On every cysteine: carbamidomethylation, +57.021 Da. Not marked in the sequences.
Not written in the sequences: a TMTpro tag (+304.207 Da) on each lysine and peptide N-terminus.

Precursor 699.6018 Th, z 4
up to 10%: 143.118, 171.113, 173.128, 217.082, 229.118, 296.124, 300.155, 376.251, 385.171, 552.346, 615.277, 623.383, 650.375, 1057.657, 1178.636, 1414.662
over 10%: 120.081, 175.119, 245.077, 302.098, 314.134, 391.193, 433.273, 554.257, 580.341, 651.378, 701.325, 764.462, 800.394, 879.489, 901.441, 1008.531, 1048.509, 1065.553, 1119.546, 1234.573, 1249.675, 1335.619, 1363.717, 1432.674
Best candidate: AGFALDEGLANPTDAFTVFYSER
Chance of being right: 99%
Modified residues: only the fixed ones
Molecular formula: C121[13C]7H188N28[15N]2O40
Share of listed intensity explained: 97%
Backbone bonds with an ion: 21 of 22
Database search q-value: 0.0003
Observed mass: 2794.378 Da
Stretches of unproven order: S21-E22
Assignments:
* 120.08 = immonium F
* 143.12 = int(GL-CO)
* 171.11 = int(GL)
* 175.12 = y1
* 217.08 = int(TD)
* 229.12 = int(LD)
* 245.08 = int(DE)
* 296.12 = int(PTD-H2O)
* 300.16 = int(ALD)
* 302.10 = int(DEG)
* 314.13 = int(PTD)
* 376.25 = b1
* 385.17 = int(PTDA)
* 391.19 = y3
* 433.27 = b2
* 552.35 = a3
* 554.26 = y4
* 580.34 = b3
* 623.38 = a4
* 651.38 = b4
* 701.33 = y5
* 764.46 = b5
* 800.39 = y6
* 879.49 = b6
* 901.44 = y7
* 1008.53 = b7
* 1048.51 = y8
* 1065.55 = b8
* 1119.55 = y9
* 1178.64 = b9
* 1234.57 = y10
* 1249.68 = b10
* 1335.62 = y11
* 1363.72 = b11
* 1414.66 = y12-H2O
* 1432.67 = y12

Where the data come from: Source organism: Rattus norvegicus. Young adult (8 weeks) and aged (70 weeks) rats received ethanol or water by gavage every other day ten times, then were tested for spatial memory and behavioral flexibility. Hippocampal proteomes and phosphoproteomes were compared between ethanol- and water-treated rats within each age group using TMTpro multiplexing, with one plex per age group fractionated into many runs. Sample conditions: material: hippocampus; time: aged (70 weeks old at start); tmt mix: ethanol gavage and water gavage rats; fraction: 2. Protein digestion was performed with trypsin. Spectra were acquired on Q Exactive HF.